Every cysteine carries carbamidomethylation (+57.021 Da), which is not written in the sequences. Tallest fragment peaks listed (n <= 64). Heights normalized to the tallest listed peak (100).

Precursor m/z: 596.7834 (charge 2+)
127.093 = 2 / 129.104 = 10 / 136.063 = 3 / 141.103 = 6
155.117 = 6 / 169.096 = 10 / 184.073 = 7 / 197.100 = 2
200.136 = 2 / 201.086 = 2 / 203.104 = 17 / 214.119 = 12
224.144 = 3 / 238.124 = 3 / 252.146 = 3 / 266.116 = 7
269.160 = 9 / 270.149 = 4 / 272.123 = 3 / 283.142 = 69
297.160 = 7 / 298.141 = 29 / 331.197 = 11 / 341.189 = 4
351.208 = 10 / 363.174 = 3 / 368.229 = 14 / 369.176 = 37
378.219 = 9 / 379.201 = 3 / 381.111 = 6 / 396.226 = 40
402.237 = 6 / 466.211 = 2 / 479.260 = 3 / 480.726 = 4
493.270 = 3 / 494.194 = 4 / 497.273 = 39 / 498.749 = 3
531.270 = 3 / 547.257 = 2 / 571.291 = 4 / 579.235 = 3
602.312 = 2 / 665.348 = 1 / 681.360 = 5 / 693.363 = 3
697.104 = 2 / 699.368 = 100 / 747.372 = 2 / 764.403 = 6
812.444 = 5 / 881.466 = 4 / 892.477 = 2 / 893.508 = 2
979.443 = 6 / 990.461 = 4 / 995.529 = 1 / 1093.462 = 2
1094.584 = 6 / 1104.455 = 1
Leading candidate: VNS[Phospho]LCPGPLR
Reliability: probable
Mods: phosphorylation on S3 | Elemental formula: C47H82N15O17PS | Monoisotopic mass: 1191.5471 Da | Mass error: +4.3 ppm | Cleavages seen: 4 of 9 | Precursor neutral mass: 1191.552 Da | Order not shown by the fragments: C5-R10
Ion assignments:
214.12: b2
283.14: b3-98
368.23: y3-17
381.11: b3
396.23: b4-98
494.19: b4
547.26: y9^2
699.37: y6
812.44: y7
881.47: y8-98
979.44: y8
995.53: y9-98

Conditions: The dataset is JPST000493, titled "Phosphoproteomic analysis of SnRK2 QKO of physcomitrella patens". The sample: organism: Physcomitrella patens. Proteins were cut into peptides with trypsin. The mass spectrometer was TripleTOF 5600.